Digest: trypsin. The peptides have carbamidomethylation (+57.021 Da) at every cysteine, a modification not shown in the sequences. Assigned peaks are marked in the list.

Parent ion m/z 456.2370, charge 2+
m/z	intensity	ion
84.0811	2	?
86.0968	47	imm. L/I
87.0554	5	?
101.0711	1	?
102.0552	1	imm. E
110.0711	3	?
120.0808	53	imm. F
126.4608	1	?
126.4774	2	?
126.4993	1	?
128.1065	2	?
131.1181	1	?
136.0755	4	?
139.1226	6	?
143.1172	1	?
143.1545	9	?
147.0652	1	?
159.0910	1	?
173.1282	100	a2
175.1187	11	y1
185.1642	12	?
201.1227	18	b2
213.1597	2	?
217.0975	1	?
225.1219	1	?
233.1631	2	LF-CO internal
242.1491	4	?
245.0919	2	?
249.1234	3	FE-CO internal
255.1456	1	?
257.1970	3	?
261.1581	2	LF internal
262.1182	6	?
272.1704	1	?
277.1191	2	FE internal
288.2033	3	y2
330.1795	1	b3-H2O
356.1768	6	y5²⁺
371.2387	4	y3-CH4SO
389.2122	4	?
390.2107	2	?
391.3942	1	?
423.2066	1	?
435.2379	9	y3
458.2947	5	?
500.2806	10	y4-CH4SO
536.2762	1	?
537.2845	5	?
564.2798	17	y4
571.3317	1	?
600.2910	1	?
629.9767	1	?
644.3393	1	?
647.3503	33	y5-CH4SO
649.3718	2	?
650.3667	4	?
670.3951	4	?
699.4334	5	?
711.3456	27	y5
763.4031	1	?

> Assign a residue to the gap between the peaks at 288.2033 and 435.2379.
Observed 147.0346, residue mass 147.0354, matched to methionine (M) with oxidation.

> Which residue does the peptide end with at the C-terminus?
Arginine [R].

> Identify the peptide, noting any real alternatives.
1) SLFEM[Oxidation]IR [99%]

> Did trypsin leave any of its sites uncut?
There are none.

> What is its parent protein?
Phosphoribosylformylglycinamidine synthase (SMACR_03769, A0A8S8ZIR4), residues 243 to 249.

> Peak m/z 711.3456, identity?
You are looking at y5 at m/z 711.3456, which corresponds to the last 5 residues (FEMIR), charge 1+.

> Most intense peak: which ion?
The m/z 173.1282 peak is a2, meaning the first 2 residues (SL), charge 1+, minus CO.